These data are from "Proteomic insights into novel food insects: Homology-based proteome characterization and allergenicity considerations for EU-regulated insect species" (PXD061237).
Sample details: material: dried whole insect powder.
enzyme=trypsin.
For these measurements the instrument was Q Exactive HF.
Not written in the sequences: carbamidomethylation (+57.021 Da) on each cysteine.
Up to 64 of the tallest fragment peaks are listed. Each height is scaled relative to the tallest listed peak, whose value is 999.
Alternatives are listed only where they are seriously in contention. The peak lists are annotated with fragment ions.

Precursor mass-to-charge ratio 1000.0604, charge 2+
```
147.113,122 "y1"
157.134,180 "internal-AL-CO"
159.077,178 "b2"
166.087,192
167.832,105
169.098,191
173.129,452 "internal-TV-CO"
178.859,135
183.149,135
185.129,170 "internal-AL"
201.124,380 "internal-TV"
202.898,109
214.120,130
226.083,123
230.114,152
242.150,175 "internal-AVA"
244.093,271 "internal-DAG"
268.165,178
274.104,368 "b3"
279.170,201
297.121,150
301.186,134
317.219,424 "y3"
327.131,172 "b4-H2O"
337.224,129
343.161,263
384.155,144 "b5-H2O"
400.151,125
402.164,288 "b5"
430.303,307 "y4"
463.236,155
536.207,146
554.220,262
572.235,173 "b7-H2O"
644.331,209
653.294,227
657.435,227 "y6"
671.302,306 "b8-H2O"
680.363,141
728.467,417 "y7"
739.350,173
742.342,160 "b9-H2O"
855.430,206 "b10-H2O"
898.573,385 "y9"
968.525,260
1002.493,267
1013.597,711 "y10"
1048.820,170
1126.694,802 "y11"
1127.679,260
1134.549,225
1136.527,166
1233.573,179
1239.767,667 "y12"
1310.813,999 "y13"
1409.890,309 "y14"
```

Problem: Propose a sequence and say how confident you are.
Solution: SADAGSTVALLDAVANILGIK, almost certain, 99%